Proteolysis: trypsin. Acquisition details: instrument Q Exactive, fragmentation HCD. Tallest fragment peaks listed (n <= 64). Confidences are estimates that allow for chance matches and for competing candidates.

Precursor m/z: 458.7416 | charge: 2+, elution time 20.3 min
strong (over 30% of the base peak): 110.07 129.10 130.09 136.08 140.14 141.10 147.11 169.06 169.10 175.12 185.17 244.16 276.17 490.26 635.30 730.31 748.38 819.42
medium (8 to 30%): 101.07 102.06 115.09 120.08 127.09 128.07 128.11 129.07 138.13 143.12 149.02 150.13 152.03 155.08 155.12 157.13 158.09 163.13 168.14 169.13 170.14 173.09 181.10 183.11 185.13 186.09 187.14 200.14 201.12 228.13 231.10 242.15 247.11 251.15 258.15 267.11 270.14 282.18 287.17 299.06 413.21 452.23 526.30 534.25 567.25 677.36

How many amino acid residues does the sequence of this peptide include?
8 amino acid residues.

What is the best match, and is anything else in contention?
PALTEETR (0.99)

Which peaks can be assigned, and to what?
a2 (141.10); b2 (169.10); y1 (175.12); y7 (819.42); y6 (748.38); y5 (635.30); y2 (276.17); y1-NH3 (158.09); imm E (102.06); y4 (534.25); b3 (282.18)

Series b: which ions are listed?
b2 and b3.